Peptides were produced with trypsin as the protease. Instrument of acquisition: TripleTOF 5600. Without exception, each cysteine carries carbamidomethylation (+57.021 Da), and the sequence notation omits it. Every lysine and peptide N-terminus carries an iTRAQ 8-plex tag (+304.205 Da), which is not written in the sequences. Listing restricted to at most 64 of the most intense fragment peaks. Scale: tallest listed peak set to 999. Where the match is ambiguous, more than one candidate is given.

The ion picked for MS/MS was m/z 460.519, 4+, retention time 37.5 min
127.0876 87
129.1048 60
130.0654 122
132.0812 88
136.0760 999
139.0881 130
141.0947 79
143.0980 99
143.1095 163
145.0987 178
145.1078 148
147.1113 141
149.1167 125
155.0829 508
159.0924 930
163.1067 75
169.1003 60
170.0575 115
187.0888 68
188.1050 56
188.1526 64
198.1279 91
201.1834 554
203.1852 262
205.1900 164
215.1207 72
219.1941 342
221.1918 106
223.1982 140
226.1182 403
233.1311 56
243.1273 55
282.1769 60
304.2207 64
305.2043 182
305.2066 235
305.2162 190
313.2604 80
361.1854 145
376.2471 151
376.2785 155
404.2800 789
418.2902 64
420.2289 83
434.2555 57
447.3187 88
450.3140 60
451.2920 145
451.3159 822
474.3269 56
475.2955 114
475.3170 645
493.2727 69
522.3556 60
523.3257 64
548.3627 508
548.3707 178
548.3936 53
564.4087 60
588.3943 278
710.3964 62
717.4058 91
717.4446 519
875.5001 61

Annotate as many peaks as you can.
451.3159 [y(1) +K], 548.3707 [y(2) +P], 404.2800 [b(1) +V], 475.3170 [b(2) +A], 588.3943 [b(3) +I], 717.4446 [b(4) +E], 447.3187 [a(2)], 127.0876 [int PG-CO], 155.0829 [int PG], 226.1182 [int PGA], 136.0760 [immonium Y], 159.0924 [immonium W]

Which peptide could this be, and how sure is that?
VAIEWPGAYPK (prob. 0.99)

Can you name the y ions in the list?
y1 and y2.

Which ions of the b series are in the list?
b1, b2, b3 and b4.